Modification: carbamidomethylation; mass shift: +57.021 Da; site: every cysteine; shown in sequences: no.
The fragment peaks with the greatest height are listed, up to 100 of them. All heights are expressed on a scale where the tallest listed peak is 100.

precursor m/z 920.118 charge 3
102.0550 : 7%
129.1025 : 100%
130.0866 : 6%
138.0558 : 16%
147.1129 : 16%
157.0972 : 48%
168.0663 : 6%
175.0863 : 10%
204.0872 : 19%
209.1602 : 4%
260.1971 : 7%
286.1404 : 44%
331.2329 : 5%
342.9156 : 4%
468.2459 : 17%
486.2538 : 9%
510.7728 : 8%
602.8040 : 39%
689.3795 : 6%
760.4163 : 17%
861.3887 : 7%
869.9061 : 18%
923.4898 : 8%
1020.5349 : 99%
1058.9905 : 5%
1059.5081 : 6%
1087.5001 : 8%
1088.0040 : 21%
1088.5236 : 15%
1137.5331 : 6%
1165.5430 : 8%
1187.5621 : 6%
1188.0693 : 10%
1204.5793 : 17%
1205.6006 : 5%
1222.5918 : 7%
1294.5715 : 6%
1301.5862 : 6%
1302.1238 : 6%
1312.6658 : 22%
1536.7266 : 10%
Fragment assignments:
| m/z | ion |
|---|---|
| 147.1129 | y1 |
| 260.1971 | y2 |
| 331.2329 | y3 |
| 689.3795 | y7 |
| 760.4163 | y8 |
| 923.4898 | y9 |
| 1020.5349 | y10 |
| 510.7728 | y10^2 |
| 1222.5918 | y11 |
| 1058.9905 | y19^2 |
| 1087.5001 | y20^2 |
| 1187.5621 | y22^2 |
| 157.0972 | b2 |
| 286.1404 | b3 |
| 486.2538 | b5 |
| 1165.5430 | b11 |
| 1294.5715 | b12 |
| 1536.7266 | b15 |
| 869.9061 | b16^2 |
| 130.0866 | y1-NH3 |
| 1204.5793 | y11-H2O |
| 1205.6006 | y11-NH3 |
| 602.8040 | y11-H2O^2 |
| 468.2459 | b5-H2O |
| 861.3887 | b16-NH3^2 |
| 129.1025 | a2 |
| 102.0550 | immonium E |
| 1188.0693 | y22^2 iso1 |
Best match: GVEVTVGHEQEEGGKW[Oxidation]PYAGTAEAIK
Posterior probability: 90%
Formula: C121H184N32O42 | Calculated mass: 2757.3246 Da | Protein: Glutamine amidotransferase-like class 1 domain-containing protein 3, mitochondrial (GATD3, P0DPI2) | Neutral mass: 2757.332 Da

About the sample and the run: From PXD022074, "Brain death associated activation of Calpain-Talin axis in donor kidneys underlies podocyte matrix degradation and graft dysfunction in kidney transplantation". The biological source of the sample is Homo sapiens. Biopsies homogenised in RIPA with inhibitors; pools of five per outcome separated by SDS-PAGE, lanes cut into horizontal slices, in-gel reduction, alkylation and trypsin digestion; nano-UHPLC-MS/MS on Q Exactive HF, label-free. Enzyme: trypsin. Which instrument? Q Exactive HF.